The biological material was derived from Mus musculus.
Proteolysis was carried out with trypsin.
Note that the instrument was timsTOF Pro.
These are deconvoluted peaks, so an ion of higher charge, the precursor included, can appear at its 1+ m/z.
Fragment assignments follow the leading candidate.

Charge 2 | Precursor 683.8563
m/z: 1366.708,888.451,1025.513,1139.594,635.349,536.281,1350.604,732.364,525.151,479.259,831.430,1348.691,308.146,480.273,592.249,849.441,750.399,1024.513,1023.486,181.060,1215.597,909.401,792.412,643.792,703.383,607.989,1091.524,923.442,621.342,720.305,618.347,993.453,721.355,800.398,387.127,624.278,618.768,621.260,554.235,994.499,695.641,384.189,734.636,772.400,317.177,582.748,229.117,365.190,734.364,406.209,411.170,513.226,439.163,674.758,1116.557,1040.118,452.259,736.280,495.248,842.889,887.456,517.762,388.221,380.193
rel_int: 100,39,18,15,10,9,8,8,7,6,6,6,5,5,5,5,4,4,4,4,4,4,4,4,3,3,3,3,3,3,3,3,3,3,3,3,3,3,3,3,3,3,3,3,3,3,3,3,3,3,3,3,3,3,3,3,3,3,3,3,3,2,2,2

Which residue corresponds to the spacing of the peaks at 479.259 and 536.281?
The gap amounts to 57.022; the matching residue is glycine (G) at residue mass 57.021.

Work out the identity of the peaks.
  229.117 b2
  380.193 int EIH
  479.259 b4
  517.762 b10²⁺
  536.281 b5
  635.349 b6
  732.364 y7
  831.430 y8
  888.451 y9
  1025.513 y10
  1366.708 p

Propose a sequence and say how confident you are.
VEIHGVGQDVASR (0.99)